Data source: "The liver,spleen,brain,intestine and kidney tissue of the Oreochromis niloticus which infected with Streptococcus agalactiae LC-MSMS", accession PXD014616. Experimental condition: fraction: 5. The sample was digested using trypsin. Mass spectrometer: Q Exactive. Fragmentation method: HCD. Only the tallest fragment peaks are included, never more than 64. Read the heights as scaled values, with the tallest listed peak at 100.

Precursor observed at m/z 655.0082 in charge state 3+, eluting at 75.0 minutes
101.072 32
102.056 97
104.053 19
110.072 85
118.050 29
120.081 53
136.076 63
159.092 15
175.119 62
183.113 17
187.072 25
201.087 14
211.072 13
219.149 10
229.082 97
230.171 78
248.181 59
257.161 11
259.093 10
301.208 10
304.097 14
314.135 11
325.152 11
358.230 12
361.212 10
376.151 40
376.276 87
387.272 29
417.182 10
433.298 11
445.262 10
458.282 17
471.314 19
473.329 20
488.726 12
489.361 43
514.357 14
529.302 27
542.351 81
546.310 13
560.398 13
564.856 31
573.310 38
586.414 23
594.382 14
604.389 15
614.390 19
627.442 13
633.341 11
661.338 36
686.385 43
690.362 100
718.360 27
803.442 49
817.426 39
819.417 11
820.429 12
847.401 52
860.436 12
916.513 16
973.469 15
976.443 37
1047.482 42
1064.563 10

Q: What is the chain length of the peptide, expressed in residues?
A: 16 amino acid residues.

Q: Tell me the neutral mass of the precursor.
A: It is 1962.003 Da, since (m/z − 1.00728) × 3 gives that value.

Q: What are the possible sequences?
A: [+229.1629]-QSTDGEEALLGMDLVR
Match confidence: almost certain, 99%
Also possible: -

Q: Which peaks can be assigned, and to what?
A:
101.072 imm Q
102.056 imm E
104.053 imm M
175.119 y1
230.171 tag ion
257.161 y2-NH3
304.097 internal-GMD
358.230 b1
387.272 y3
417.182 internal-LGMD
445.262 b2
546.310 b3
633.341 y5
661.338 b4
690.362 y6
718.360 b5
803.442 y7
847.401 b6
976.443 b7
1047.482 b8

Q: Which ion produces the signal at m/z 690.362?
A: The ion at m/z 690.362 is y6, corresponding to the last 6 residues (GMDLVR), charge 1+.